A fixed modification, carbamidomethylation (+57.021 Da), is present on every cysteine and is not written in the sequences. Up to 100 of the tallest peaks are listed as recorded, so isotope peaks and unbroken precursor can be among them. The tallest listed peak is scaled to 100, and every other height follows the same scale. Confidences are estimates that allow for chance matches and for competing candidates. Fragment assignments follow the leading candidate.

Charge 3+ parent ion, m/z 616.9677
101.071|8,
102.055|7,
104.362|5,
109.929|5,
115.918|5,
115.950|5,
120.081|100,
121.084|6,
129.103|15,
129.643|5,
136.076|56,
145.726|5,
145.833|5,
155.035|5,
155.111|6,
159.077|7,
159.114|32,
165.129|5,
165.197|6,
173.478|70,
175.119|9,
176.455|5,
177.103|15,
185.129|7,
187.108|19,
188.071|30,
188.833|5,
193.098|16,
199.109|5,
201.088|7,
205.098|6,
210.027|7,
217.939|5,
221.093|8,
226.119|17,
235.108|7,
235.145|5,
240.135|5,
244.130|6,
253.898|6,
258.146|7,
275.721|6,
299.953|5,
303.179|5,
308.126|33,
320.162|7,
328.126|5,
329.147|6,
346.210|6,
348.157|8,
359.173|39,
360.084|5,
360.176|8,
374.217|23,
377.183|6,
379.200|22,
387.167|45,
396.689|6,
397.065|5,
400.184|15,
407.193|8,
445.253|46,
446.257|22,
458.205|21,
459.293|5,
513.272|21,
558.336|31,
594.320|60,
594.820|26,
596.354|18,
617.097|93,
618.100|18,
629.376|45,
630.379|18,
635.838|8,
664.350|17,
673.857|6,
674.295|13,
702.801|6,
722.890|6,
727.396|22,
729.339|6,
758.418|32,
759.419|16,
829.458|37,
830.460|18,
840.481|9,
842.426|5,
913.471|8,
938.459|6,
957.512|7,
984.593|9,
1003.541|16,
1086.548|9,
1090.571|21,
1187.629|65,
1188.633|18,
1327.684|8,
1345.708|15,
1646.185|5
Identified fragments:
- 175.119: y1 +R
- 303.179: y2 +Q
- 374.217: y3 +A
- 445.253: y4 +A
- 558.336: y5 +L
- 629.376: y6 +A
- 758.418: y7 +E
- 829.458: y8 +A
- 957.512: y9 +Q
- 1086.548: y10 +E
- 387.167: b4
- 458.205: b5 +A
- 674.295: b7-H2O
- 359.173: a4
- 329.147: AEQ internal
- 348.157: FAE internal
- 377.183: ASFA internal
- 400.184: AEQA internal
- 101.071: imm Q
- 102.055: imm E
- 120.081: imm F
- 121.084: imm F iso1
- 360.176: a4 iso1
- 446.257: y4 iso1
- 630.379: y6 iso1
- 759.419: y7 iso1
- 830.460: y8 iso1
ID: (pyro)-QAGFASFAEQAEALAAQR - 99%
Monoisotopic mass: 1847.8802 Da
Precursor mass error: +0.6 ppm
Cleavages seen: 12 of 17
Taxon: Nitratidesulfovibrio vulgaris
Order taken from the database: Q1-F4, S6-A8
Probable second peptide in the scan: VSGYVGTPSYLMHLAQK (3+, m/z 617.65): b2 187.108, b3 244.130, y3 346.210, b4 407.193, y4 459.293, y5 596.354, y6 727.396, y7 840.481, y8 1003.541, y9 1090.571, y10 1187.629

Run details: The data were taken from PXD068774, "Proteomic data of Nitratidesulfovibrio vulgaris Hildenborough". Organism(s): Nitratidesulfovibrio vulgaris str. Hildenborough. The study examines how the sulfonamide antibiotic sulfamethoxazole (SMX) affects the physiology and proteome of the sulfate-reducing bacterium Nitratidesulfovibrio vulgaris Hildenborough, which transforms SMX anaerobically. Triplicate cultures grown on hydrogen plus acetate with sulfate, with or without 100 µM SMX, and SMX cultures grown with lactate and sulfate were harvested in stationary phase for label-free shotgun proteomics. Sample conditions: strain: Hildenborough DSM 644; material: whole cell pellet; treatment: no sulfamethoxazole; dose: 0 µM; medium: hydrogen, acetate, sulfate; time: day 31, late stationary phase; extract: tryptic digest of crude extract. Enzyme: trypsin. Instrument and fragmentation method: Orbitrap Fusion, HCD.